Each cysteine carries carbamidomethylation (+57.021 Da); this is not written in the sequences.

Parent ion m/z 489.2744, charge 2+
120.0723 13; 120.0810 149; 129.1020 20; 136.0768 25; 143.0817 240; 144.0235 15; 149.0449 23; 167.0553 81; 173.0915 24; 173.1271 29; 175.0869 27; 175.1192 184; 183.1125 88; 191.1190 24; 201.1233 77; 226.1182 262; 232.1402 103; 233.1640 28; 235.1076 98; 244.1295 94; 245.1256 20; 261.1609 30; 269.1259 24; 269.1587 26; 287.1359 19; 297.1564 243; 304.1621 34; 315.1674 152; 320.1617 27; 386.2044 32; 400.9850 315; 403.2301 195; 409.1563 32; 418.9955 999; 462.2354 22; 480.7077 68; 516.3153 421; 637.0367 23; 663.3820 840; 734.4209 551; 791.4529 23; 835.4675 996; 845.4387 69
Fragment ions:
175.1192 y1
304.1621 y2
403.2301 y3
516.3153 y4
663.3820 y5
734.4209 y6
835.4675 y7
143.0817 b1
244.1295 b2
315.1674 b3
462.2354 b4
287.1359 y2-NH3
386.2044 y3-NH3
226.1182 b2-H2O
297.1564 b3-H2O
173.0915 TA internal
233.1640 FI-CO internal
261.1609 FI internal
320.1617 TAF internal
120.0810 immonium F
Possible sequences:
1. (+43.01)-VTAFIVER	0.90
PTMs: carbamylation on the N-terminus | Precursor mass error: +0.1 ppm | Backbone bonds with an ion: 7 of 7 | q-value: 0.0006

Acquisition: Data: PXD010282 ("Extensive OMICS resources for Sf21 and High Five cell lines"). Species listed for the study: Spodoptera frugiperda and Trichoplusia ni. Conditions of this sample: strain: High Five; material: cells; extract: tryptic peptides, high pH reversed-phase prefractionated; method: MaxQuant Andromeda peak list, HCD FTMS. Proteins were subjected to digestion with trypsin. The peak lists were processed by MaxQuant, which moves fragments of known charge to their 1+ m/z.